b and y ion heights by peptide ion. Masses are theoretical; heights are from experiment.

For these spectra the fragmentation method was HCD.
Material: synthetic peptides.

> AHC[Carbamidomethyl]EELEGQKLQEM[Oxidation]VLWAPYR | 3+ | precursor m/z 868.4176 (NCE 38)
```text
- mass_to_charge=175.119, abundance=222, ion=y1
- mass_to_charge=209.103, abundance=1000, ion=b2
- mass_to_charge=369.134, abundance=246, ion=b3
- mass_to_charge=435.235, abundance=364, ion=y3
- mass_to_charge=498.177, abundance=91, ion=b4
- mass_to_charge=506.272, abundance=345, ion=y4
- mass_to_charge=627.219, abundance=183, ion=b5
- mass_to_charge=692.352, abundance=340, ion=y5
- mass_to_charge=740.303, abundance=122, ion=b6
- mass_to_charge=805.436, abundance=264, ion=y6
- mass_to_charge=904.504, abundance=152, ion=y7
- mass_to_charge=926.367, abundance=51, ion=b8
- mass_to_charge=1051.539, abundance=38, ion=y8
- mass_to_charge=1054.426, abundance=49, ion=b9
- mass_to_charge=1308.641, abundance=48, ion=y10
- mass_to_charge=1421.725, abundance=34, ion=y11
```

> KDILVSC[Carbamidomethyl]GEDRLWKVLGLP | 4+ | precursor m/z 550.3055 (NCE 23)
```text
- mass_to_charge=116.071, abundance=931, ion=y1
- mass_to_charge=244.129, abundance=60, ion=b2
- mass_to_charge=285.186, abundance=35, ion=b5²⁺
- mass_to_charge=328.703, abundance=51, ion=b6²⁺
- mass_to_charge=357.213, abundance=96, ion=b3
- mass_to_charge=470.297, abundance=488, ion=b4
- mass_to_charge=514.941, abundance=108, ion=y13³⁺
- mass_to_charge=543.952, abundance=199, ion=y14³⁺
- mass_to_charge=569.366, abundance=449, ion=b5
- mass_to_charge=598.861, abundance=49, ion=y10²⁺
- mass_to_charge=656.398, abundance=83, ion=b6
- mass_to_charge=657.356, abundance=117, ion=b17³⁺
- mass_to_charge=663.382, abundance=58, ion=y11²⁺
- mass_to_charge=691.893, abundance=613, ion=y12²⁺
- mass_to_charge=693.856, abundance=96, ion=b12²⁺
- mass_to_charge=695.050, abundance=1000, ion=b18³⁺
- mass_to_charge=771.909, abundance=295, ion=y13²⁺
- mass_to_charge=786.896, abundance=460, ion=b13²⁺
- mass_to_charge=815.424, abundance=476, ion=y14²⁺
- mass_to_charge=816.428, abundance=110, ion=b7
- mass_to_charge=850.943, abundance=84, ion=b14²⁺
- mass_to_charge=985.530, abundance=52, ion=b17²⁺
```

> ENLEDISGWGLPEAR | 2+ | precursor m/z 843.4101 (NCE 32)
```text
- mass_to_charge=175.119, abundance=86, ion=y1
- mass_to_charge=244.093, abundance=326, ion=b2
- mass_to_charge=246.156, abundance=225, ion=y2
- mass_to_charge=357.177, abundance=144, ion=b3
- mass_to_charge=375.199, abundance=22, ion=y3
- mass_to_charge=472.251, abundance=656, ion=y4
- mass_to_charge=486.219, abundance=32, ion=b4
- mass_to_charge=585.336, abundance=81, ion=y5
- mass_to_charge=601.246, abundance=78, ion=b5
- mass_to_charge=642.357, abundance=449, ion=y6
- mass_to_charge=714.330, abundance=28, ion=b6
- mass_to_charge=801.362, abundance=12, ion=b7
- mass_to_charge=828.436, abundance=175, ion=y7
- mass_to_charge=858.384, abundance=13, ion=b8
- mass_to_charge=885.458, abundance=445, ion=y8
- mass_to_charge=972.490, abundance=1000, ion=y9
- mass_to_charge=1044.463, abundance=5, ion=b9
- mass_to_charge=1085.574, abundance=259, ion=y10
- mass_to_charge=1101.485, abundance=22, ion=b10
- mass_to_charge=1200.601, abundance=354, ion=y11
- mass_to_charge=1214.569, abundance=5, ion=b11
- mass_to_charge=1311.622, abundance=33, ion=b12
- mass_to_charge=1329.643, abundance=240, ion=y12
- mass_to_charge=1442.727, abundance=63, ion=y13
```

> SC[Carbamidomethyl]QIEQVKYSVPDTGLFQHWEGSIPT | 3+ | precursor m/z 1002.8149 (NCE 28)
```text
- mass_to_charge=217.118, abundance=1000, ion=y2
- mass_to_charge=248.070, abundance=39, ion=b2
- mass_to_charge=330.202, abundance=10, ion=y3
- mass_to_charge=376.129, abundance=59, ion=b3
- mass_to_charge=489.213, abundance=44, ion=b4
- mass_to_charge=618.255, abundance=30, ion=b5
- mass_to_charge=746.314, abundance=36, ion=b6
- mass_to_charge=845.382, abundance=77, ion=b7
- mass_to_charge=973.477, abundance=10, ion=b8
- mass_to_charge=1136.541, abundance=32, ion=b9
- mass_to_charge=1202.573, abundance=15, ion=b20²⁺
- mass_to_charge=1223.573, abundance=22, ion=b10
- mass_to_charge=1259.616, abundance=14, ion=y22²⁺
- mass_to_charge=1267.094, abundance=18, ion=b21²⁺
- mass_to_charge=1295.605, abundance=14, ion=b22²⁺
- mass_to_charge=1322.641, abundance=58, ion=b11
```

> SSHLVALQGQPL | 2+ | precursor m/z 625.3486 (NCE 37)
```text
- mass_to_charge=132.102, abundance=56, ion=y1
- mass_to_charge=229.155, abundance=1000, ion=y2
- mass_to_charge=312.130, abundance=223, ion=b3
- mass_to_charge=354.706, abundance=11, ion=b7²⁺
- mass_to_charge=414.235, abundance=9, ion=y4
- mass_to_charge=418.735, abundance=7, ion=b8²⁺
- mass_to_charge=425.214, abundance=299, ion=b4
- mass_to_charge=447.246, abundance=8, ion=b9²⁺
- mass_to_charge=524.283, abundance=240, ion=b5
- mass_to_charge=595.320, abundance=340, ion=b6
- mass_to_charge=708.404, abundance=145, ion=b7
- mass_to_charge=836.462, abundance=48, ion=b8
- mass_to_charge=893.484, abundance=48, ion=b9
- mass_to_charge=1021.543, abundance=24, ion=b10
```

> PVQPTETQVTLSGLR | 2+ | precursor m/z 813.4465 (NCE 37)
```text
- mass_to_charge=175.119, abundance=323, ion=y1
- mass_to_charge=197.128, abundance=632, ion=b2
- mass_to_charge=325.187, abundance=359, ion=b3
- mass_to_charge=345.224, abundance=90, ion=y3
- mass_to_charge=432.257, abundance=74, ion=y4
- mass_to_charge=545.341, abundance=106, ion=y5
- mass_to_charge=646.388, abundance=287, ion=y6
- mass_to_charge=745.457, abundance=211, ion=y7
- mass_to_charge=873.515, abundance=168, ion=y8
- mass_to_charge=974.563, abundance=264, ion=y9
- mass_to_charge=1103.605, abundance=116, ion=y10
- mass_to_charge=1204.653, abundance=124, ion=y11
- mass_to_charge=1301.706, abundance=1000, ion=y12
- mass_to_charge=1429.765, abundance=66, ion=y13
```

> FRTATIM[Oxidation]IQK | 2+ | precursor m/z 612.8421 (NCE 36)
```text
- mass_to_charge=147.113, abundance=410, ion=y1
- mass_to_charge=275.171, abundance=301, ion=y2
- mass_to_charge=289.158, abundance=10, ion=b5²⁺
- mass_to_charge=304.177, abundance=95, ion=b2
- mass_to_charge=345.700, abundance=66, ion=b6²⁺
- mass_to_charge=388.255, abundance=146, ion=y3
- mass_to_charge=405.224, abundance=64, ion=b3
- mass_to_charge=419.218, abundance=253, ion=b7²⁺
- mass_to_charge=475.760, abundance=7, ion=b8²⁺
- mass_to_charge=476.262, abundance=62, ion=b4
- mass_to_charge=535.291, abundance=62, ion=y4
- mass_to_charge=539.308, abundance=20, ion=y9²⁺
- mass_to_charge=577.309, abundance=368, ion=b5
- mass_to_charge=648.375, abundance=9, ion=y5
- mass_to_charge=690.393, abundance=1000, ion=b6
- mass_to_charge=749.423, abundance=23, ion=y6
- mass_to_charge=837.429, abundance=811, ion=b7
- mass_to_charge=921.507, abundance=36, ion=y8
- mass_to_charge=950.513, abundance=228, ion=b8
- mass_to_charge=1078.571, abundance=91, ion=b9
```

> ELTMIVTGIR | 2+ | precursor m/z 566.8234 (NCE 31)
```text
- mass_to_charge=175.119, abundance=122, ion=y1
- mass_to_charge=243.134, abundance=167, ion=b2
- mass_to_charge=344.182, abundance=129, ion=b3
- mass_to_charge=345.224, abundance=132, ion=y3
- mass_to_charge=446.272, abundance=366, ion=y4
- mass_to_charge=475.222, abundance=41, ion=b4
- mass_to_charge=545.341, abundance=1000, ion=y5
- mass_to_charge=658.425, abundance=763, ion=y6
- mass_to_charge=789.465, abundance=386, ion=y7
- mass_to_charge=890.513, abundance=678, ion=y8
```

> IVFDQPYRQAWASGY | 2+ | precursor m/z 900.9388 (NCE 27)
```text
- mass_to_charge=182.081, abundance=612, ion=y1
- mass_to_charge=213.160, abundance=624, ion=b2
- mass_to_charge=239.103, abundance=567, ion=y2
- mass_to_charge=326.135, abundance=516, ion=y3
- mass_to_charge=360.228, abundance=118, ion=b3
- mass_to_charge=397.172, abundance=319, ion=y4
- mass_to_charge=475.255, abundance=149, ion=b4
- mass_to_charge=574.298, abundance=121, ion=b9²⁺
- mass_to_charge=583.251, abundance=209, ion=y5
- mass_to_charge=599.786, abundance=33, ion=y10²⁺
- mass_to_charge=603.314, abundance=196, ion=b5
- mass_to_charge=609.817, abundance=292, ion=b10²⁺
- mass_to_charge=702.857, abundance=280, ion=b11²⁺
- mass_to_charge=738.375, abundance=378, ion=b12²⁺
- mass_to_charge=781.891, abundance=80, ion=b13²⁺
- mass_to_charge=794.863, abundance=32, ion=y13²⁺
- mass_to_charge=810.402, abundance=30, ion=b14²⁺
- mass_to_charge=863.430, abundance=35, ion=b7
- mass_to_charge=938.448, abundance=146, ion=y8
- mass_to_charge=1019.531, abundance=131, ion=b8
- mass_to_charge=1101.511, abundance=43, ion=y9
- mass_to_charge=1147.589, abundance=160, ion=b9
- mass_to_charge=1198.564, abundance=1000, ion=y10
- mass_to_charge=1218.627, abundance=897, ion=b10
- mass_to_charge=1326.623, abundance=149, ion=y11
- mass_to_charge=1404.706, abundance=638, ion=b11
- mass_to_charge=1441.650, abundance=135, ion=y12
- mass_to_charge=1475.743, abundance=419, ion=b12
- mass_to_charge=1562.775, abundance=34, ion=b13
- mass_to_charge=1588.718, abundance=203, ion=y13
```

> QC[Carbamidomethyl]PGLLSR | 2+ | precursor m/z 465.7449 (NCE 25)
```text
- mass_to_charge=175.119, abundance=28, ion=y1
- mass_to_charge=262.151, abundance=60, ion=y2
- mass_to_charge=289.096, abundance=225, ion=b2
- mass_to_charge=321.700, abundance=470, ion=y6²⁺
- mass_to_charge=375.235, abundance=111, ion=y3
- mass_to_charge=386.149, abundance=2, ion=b3
- mass_to_charge=401.716, abundance=39, ion=y7²⁺
- mass_to_charge=488.319, abundance=30, ion=y4
- mass_to_charge=545.341, abundance=71, ion=y5
- mass_to_charge=642.393, abundance=1000, ion=y6
- mass_to_charge=802.424, abundance=19, ion=y7
```

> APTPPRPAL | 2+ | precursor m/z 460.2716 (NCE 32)
```text
- mass_to_charge=132.102, abundance=14, ion=y1
- mass_to_charge=169.097, abundance=225, ion=b2
- mass_to_charge=270.145, abundance=83, ion=b3
- mass_to_charge=277.176, abundance=13, ion=y5²⁺
- mass_to_charge=300.192, abundance=20, ion=y3
- mass_to_charge=310.679, abundance=5, ion=b6²⁺
- mass_to_charge=325.703, abundance=489, ion=y6²⁺
- mass_to_charge=376.227, abundance=11, ion=y7²⁺
- mass_to_charge=424.753, abundance=31, ion=y8²⁺
- mass_to_charge=456.293, abundance=36, ion=y4
- mass_to_charge=553.346, abundance=500, ion=y5
- mass_to_charge=620.352, abundance=9, ion=b6
- mass_to_charge=650.398, abundance=1000, ion=y6
- mass_to_charge=751.446, abundance=392, ion=y7
- mass_to_charge=788.441, abundance=5, ion=b8
- mass_to_charge=848.499, abundance=47, ion=y8
```

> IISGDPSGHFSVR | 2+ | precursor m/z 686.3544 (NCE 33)
```text
- mass_to_charge=175.119, abundance=115, ion=y1
- mass_to_charge=227.175, abundance=256, ion=b2
- mass_to_charge=274.187, abundance=17, ion=y2
- mass_to_charge=314.207, abundance=38, ion=b3
- mass_to_charge=351.688, abundance=18, ion=y6²⁺
- mass_to_charge=361.219, abundance=58, ion=y3
- mass_to_charge=371.229, abundance=5, ion=b4
- mass_to_charge=395.204, abundance=18, ion=y7²⁺
- mass_to_charge=443.730, abundance=436, ion=y8²⁺
- mass_to_charge=486.256, abundance=36, ion=b5
- mass_to_charge=501.244, abundance=34, ion=y9²⁺
- mass_to_charge=508.288, abundance=80, ion=y4
- mass_to_charge=529.754, abundance=41, ion=y10²⁺
- mass_to_charge=573.270, abundance=232, ion=y11²⁺
- mass_to_charge=629.812, abundance=96, ion=y12²⁺
- mass_to_charge=645.347, abundance=41, ion=y5
- mass_to_charge=702.368, abundance=84, ion=y6
- mass_to_charge=727.362, abundance=5, ion=b8
- mass_to_charge=789.400, abundance=90, ion=y7
- mass_to_charge=864.421, abundance=10, ion=b9
- mass_to_charge=886.453, abundance=1000, ion=y8
- mass_to_charge=1001.480, abundance=42, ion=y9
- mass_to_charge=1011.489, abundance=5, ion=b10
- mass_to_charge=1058.501, abundance=91, ion=y10
- mass_to_charge=1145.533, abundance=526, ion=y11
- mass_to_charge=1197.590, abundance=5, ion=b12
- mass_to_charge=1258.617, abundance=31, ion=y12
```

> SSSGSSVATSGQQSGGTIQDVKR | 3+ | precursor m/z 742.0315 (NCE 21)
```text
- mass_to_charge=175.071, abundance=130, ion=b2
- mass_to_charge=175.119, abundance=10, ion=y1
- mass_to_charge=262.103, abundance=15, ion=b3
- mass_to_charge=319.125, abundance=36, ion=b4
- mass_to_charge=402.282, abundance=9, ion=y3
- mass_to_charge=406.157, abundance=55, ion=b5
- mass_to_charge=493.189, abundance=35, ion=b6
- mass_to_charge=530.791, abundance=15, ion=y10²⁺
- mass_to_charge=592.257, abundance=96, ion=b7
- mass_to_charge=594.820, abundance=18, ion=y11²⁺
- mass_to_charge=658.849, abundance=18, ion=y12²⁺
- mass_to_charge=663.294, abundance=54, ion=b8
- mass_to_charge=687.360, abundance=135, ion=y13²⁺
- mass_to_charge=730.876, abundance=199, ion=y14²⁺
- mass_to_charge=764.342, abundance=26, ion=b9
- mass_to_charge=781.400, abundance=393, ion=y15²⁺
- mass_to_charge=816.919, abundance=1000, ion=y16²⁺
- mass_to_charge=851.374, abundance=20, ion=b10
- mass_to_charge=866.453, abundance=247, ion=y17²⁺
- mass_to_charge=909.969, abundance=302, ion=y18²⁺
- mass_to_charge=953.485, abundance=145, ion=y19²⁺
- mass_to_charge=981.996, abundance=205, ion=y20²⁺
- mass_to_charge=1025.512, abundance=255, ion=y21²⁺
- mass_to_charge=1069.028, abundance=9, ion=y22²⁺
```

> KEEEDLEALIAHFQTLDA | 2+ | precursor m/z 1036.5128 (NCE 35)
```text
- mass_to_charge=205.082, abundance=366, ion=y2
- mass_to_charge=258.145, abundance=580, ion=b2
- mass_to_charge=318.166, abundance=136, ion=y3
- mass_to_charge=387.187, abundance=600, ion=b3
- mass_to_charge=419.214, abundance=210, ion=y4
- mass_to_charge=516.230, abundance=401, ion=b4
- mass_to_charge=529.256, abundance=419, ion=b9²⁺
- mass_to_charge=547.272, abundance=206, ion=y5
- mass_to_charge=585.798, abundance=127, ion=b10²⁺
- mass_to_charge=631.257, abundance=1000, ion=b5
- mass_to_charge=689.846, abundance=920, ion=b12²⁺
- mass_to_charge=694.341, abundance=176, ion=y6
- mass_to_charge=744.341, abundance=530, ion=b6
- mass_to_charge=763.380, abundance=511, ion=b13²⁺
- mass_to_charge=827.410, abundance=616, ion=b14²⁺
- mass_to_charge=831.400, abundance=835, ion=y7
- mass_to_charge=873.384, abundance=491, ion=b7
- mass_to_charge=877.933, abundance=254, ion=b15²⁺
- mass_to_charge=902.437, abundance=504, ion=y8
- mass_to_charge=934.475, abundance=73, ion=b16²⁺
- mass_to_charge=944.421, abundance=739, ion=b8
- mass_to_charge=991.989, abundance=277, ion=b17²⁺
- mass_to_charge=1015.521, abundance=294, ion=y9
- mass_to_charge=1057.505, abundance=938, ion=b9
- mass_to_charge=1128.605, abundance=291, ion=y10
- mass_to_charge=1170.589, abundance=545, ion=b10
- mass_to_charge=1199.642, abundance=191, ion=y11
- mass_to_charge=1241.626, abundance=729, ion=b11
- mass_to_charge=1328.684, abundance=117, ion=y12
- mass_to_charge=1378.685, abundance=171, ion=b12
- mass_to_charge=1441.769, abundance=51, ion=y13
```